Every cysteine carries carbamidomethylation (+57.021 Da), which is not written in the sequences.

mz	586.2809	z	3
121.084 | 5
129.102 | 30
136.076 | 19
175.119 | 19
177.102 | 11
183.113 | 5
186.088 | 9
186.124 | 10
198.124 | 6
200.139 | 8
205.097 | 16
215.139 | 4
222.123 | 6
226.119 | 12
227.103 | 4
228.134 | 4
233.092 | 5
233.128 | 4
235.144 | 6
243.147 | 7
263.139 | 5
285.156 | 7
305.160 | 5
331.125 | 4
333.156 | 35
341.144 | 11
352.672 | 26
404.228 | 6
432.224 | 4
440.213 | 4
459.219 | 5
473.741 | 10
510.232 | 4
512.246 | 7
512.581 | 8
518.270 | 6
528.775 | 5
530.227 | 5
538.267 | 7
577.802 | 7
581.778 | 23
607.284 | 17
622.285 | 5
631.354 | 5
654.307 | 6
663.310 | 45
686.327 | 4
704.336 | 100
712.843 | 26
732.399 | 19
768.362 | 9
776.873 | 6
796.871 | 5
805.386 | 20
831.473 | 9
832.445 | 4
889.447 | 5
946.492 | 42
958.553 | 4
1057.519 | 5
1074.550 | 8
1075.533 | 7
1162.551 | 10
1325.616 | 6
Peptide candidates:
1. FGQVYSEGGKPPGYDR - 99%
Mods: none | Elemental formula: C79H113N21O25 | Explained intensity: 68% | Bonds covered: 12 of 15 | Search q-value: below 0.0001 | Protein's organism: Nezara viridula | Order not fixed by the main ion series: G9-K10, G13-D15
Explained peaks: imm(Y) at 136.076, y1 at 175.119, a2 at 177.102, internal GQ at 186.088, internal GK at 186.124, internal QV-CO at 200.139, b2 at 205.097, internal QV at 228.134, internal VY-CO at 235.144, internal GGK at 243.147, internal VY at 263.139, internal GQV at 285.156, a3 at 305.160, internal SEGG at 331.125, b3 at 333.156, y6++ at 352.672, a4 at 404.228, b4 at 432.224, y9++ at 473.741, y4 at 510.232, internal PPGYD at 530.227, y10++ at 538.267, y11++ at 581.778, y5 at 607.284, y12-H2O++ at 654.307, y12++ at 663.310, y6-H2O at 686.327, y6 at 704.336, y13++ at 712.843, y14-NH3++ at 768.362, y14++ at 776.873, y15-NH3++ at 796.871, y15++ at 805.386, y8 at 889.447, y11 at 1162.551, y12 at 1325.616

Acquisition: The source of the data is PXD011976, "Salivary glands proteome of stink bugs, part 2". Material from Nezara viridula was analysed. Recorded for this sample: material: salivary glands; sex and stage: mature female; extract: soluble protein extract, trypsin digest. The digest was prepared with trypsin. Instrument of acquisition: Q Exactive Plus.